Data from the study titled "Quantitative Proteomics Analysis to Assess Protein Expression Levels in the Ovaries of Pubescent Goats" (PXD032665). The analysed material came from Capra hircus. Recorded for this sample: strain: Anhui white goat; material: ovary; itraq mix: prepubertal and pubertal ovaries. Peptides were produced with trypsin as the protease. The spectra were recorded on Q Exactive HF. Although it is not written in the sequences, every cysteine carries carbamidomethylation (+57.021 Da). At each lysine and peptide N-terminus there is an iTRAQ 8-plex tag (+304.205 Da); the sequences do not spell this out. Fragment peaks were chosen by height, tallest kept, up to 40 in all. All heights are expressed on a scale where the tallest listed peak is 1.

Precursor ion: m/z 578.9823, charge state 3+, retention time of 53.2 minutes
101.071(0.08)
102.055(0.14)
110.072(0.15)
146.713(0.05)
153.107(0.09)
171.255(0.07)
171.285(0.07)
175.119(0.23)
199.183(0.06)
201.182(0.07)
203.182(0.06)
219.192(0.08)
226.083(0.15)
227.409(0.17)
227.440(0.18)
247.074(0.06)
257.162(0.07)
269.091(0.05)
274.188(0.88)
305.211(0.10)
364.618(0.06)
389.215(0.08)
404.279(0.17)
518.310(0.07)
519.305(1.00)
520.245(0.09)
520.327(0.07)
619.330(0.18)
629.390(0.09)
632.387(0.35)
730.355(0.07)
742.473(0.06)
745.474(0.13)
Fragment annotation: 175.119 (y1 +R) | 274.188 (y2 +V) | 389.215 (y3 +D) | 520.245 (y4 +M) | 619.330 (y5 +V) | 404.279 (b1 +V) | 519.305 (b2 +D) | 632.387 (b3 +I) | 745.474 (b4 +L) | 257.162 (y2-NH3) | 730.355 (y6-NH3) | 247.074 (int(MD)) | 101.071 (immonium Q) | 102.055 (immonium E) | 305.211 (cleaved tag)
Peptide: VDILENQVMDVR
Reliability: 65%
Close rivals: VDLLENQVMDVR (confidence 35%)
The I/L forms fit the peaks equally well.
Measured neutral mass: 1733.925 Da